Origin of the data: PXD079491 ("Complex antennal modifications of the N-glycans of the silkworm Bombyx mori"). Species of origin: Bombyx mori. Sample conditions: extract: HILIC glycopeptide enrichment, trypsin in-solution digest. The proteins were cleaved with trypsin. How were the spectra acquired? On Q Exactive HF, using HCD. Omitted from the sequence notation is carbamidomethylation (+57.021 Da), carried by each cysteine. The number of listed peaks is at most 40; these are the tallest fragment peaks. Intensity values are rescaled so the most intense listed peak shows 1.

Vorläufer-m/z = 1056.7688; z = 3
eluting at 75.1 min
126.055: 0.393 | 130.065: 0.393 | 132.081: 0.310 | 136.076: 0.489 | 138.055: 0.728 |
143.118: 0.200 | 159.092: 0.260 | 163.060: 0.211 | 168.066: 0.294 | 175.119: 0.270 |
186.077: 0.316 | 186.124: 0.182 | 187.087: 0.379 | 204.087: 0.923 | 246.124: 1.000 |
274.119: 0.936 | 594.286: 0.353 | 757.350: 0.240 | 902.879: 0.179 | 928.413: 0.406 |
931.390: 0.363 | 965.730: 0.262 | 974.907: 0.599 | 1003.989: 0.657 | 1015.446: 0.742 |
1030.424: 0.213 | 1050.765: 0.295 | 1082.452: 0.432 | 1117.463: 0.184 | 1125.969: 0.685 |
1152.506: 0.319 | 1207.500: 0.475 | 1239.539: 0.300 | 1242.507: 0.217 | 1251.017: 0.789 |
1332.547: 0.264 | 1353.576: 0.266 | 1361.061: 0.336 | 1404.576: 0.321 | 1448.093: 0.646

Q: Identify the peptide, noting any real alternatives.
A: SWSSGYSYSSQSGGGSSYNSHSGNYGSTSSR (prob. 99%)

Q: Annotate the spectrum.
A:
- imm(Y), 136.08
- imm(W), 159.09
- y1+, 175.12
- a2+, 246.12
- b2+, 274.12
- y6+, 594.29
- y7+, 757.35
- y18++, 902.88
- y9+, 928.41
- y19++, 931.39
- y29+++, 965.73
- y20++, 974.91
- y10+, 1015.45
- y21-NH3++, 1030.42
- parent-H2O+++, 1050.77
- y22++, 1082.45
- y23-NH3++, 1117.46
- y23++, 1125.97
- y11+, 1152.51
- y24++, 1207.50
- y12+, 1239.54
- y25-NH3++, 1242.51
- y25++, 1251.02
- y26++, 1332.55
- y13+, 1353.58
- y27++, 1361.06
- y28++, 1404.58
- y29++, 1448.09